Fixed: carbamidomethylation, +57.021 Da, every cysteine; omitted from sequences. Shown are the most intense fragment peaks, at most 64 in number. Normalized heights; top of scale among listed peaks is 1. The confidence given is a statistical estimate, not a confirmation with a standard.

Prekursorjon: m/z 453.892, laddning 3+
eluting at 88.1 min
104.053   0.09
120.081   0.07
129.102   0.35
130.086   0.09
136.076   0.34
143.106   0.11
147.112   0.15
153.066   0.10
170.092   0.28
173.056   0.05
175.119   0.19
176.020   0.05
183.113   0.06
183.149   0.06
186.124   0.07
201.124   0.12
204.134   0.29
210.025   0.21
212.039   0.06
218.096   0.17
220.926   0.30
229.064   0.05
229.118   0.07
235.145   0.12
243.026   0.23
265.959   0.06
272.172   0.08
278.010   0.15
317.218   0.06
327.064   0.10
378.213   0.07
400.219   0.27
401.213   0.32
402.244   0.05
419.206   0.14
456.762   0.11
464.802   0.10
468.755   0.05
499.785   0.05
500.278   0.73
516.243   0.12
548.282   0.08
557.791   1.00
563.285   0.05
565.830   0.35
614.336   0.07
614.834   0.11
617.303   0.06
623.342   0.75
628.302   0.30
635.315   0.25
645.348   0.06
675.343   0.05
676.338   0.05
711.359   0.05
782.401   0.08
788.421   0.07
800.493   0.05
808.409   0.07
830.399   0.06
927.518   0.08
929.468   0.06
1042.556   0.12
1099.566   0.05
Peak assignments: 175.12: y1+ +R | 272.17: y2+ +P | 400.22: y6++ | 456.76: y7++ +L | 500.28: y8++ +S | 557.79: y9++ +D | 782.40: y6-NH3+ | 229.06: b2-NH3+ | 218.10: a2+ | 104.05: imm(M)
Candidate: NMDSLANRWPR
Est. probability: 0.99
PTMs: none | Elemental formula: C57H90N20O17S | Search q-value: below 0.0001 | Protein: Uncharacterized protein (PA0660, Q9I5R1) | Measured neutral mass: 1358.654 Da | Residues the ladder does not order: N1-M2, A6-W9

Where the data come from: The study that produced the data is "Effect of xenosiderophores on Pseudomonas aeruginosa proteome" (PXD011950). The material is from Pseudomonas aeruginosa PAO1. The sample: strain: PAO1; material: cell lysate; medium: iron-starvation medium. Proteins were subjected to digestion with trypsin. Measurements were performed with Q Exactive as the instrument.